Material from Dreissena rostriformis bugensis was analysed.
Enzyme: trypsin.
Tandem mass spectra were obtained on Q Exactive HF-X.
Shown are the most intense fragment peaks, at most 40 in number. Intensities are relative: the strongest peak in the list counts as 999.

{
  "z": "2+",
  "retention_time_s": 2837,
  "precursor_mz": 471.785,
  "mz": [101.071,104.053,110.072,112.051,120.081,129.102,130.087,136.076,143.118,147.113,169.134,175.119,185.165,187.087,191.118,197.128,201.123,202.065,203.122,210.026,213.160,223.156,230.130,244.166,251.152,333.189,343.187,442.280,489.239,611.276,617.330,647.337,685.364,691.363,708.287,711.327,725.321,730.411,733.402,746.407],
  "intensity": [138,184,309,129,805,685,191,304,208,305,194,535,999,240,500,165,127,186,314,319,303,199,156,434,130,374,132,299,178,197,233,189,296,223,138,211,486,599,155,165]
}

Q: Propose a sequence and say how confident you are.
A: VILSNATPK (very high, 98%)

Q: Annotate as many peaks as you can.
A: 147.11 -> y1 | 244.17 -> y2 | 617.33 -> y6 | 730.41 -> y7 | 213.16 -> b2 | 129.10 -> y1-H2O | 130.09 -> y1-NH3 | 185.17 -> a2

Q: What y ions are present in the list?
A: y1, y2, y6 and y7.

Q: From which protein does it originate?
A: Pyridine nucleotide-disulfide oxidoreductase domain-containing protein 2 (DPMN_156590, A0A9D4JBZ7, Dreissena polymorpha), residues 338 to 346.